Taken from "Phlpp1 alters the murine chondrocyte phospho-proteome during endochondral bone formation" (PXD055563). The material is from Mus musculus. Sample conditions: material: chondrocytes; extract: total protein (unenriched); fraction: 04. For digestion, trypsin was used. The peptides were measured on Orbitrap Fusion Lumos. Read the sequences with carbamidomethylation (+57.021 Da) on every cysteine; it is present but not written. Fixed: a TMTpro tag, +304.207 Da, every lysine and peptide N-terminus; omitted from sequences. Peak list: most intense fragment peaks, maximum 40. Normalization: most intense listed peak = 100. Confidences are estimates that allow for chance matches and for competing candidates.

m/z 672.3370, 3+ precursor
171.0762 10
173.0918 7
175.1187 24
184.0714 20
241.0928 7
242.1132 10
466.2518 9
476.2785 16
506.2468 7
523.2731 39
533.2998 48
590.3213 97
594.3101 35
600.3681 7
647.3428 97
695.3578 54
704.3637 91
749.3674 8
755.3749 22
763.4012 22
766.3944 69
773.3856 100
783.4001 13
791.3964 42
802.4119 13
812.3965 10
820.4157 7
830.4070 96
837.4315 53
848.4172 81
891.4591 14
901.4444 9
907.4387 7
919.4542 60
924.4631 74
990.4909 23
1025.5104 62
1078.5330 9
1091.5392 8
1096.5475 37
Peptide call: GGGGGGGSGAATSAATAGGPHR
Assignment confidence: 99%
Alternatives: none
Modified residues: only the fixed ones; Error: -0.5 ppm; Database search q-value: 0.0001; Source protein: Interferon-related developmental regulator 1 (Ifrd1, P19182); Protein's organism: Mus musculus; Precursor neutral mass: 2013.989 Da; Stretches of unproven order: G1-G3, G19-H21
Fragment matches: 175.1187 -> y1, 466.2518 -> y4, 523.2731 -> y5, 594.3101 -> y6, 695.3578 -> y7, 766.3944 -> y8, 837.4315 -> y9, 924.4631 -> y10, 1025.5104 -> y11, 1096.5475 -> y12, 476.2785 -> b3, 533.2998 -> b4, 590.3213 -> b5, 647.3428 -> b6, 704.3637 -> b7, 791.3964 -> b8, 848.4172 -> b9, 919.4542 -> b10, 990.4909 -> b11, 1091.5392 -> b12, 506.2468 -> y5-NH3, 749.3674 -> y8-NH3, 907.4387 -> y10-NH3, 1078.5330 -> y12-H2O, 773.3856 -> b8-H2O, 830.4070 -> b9-H2O, 901.4444 -> b10-H2O, 763.4012 -> a8, 891.4591 -> a10, 173.0918 -> AT internal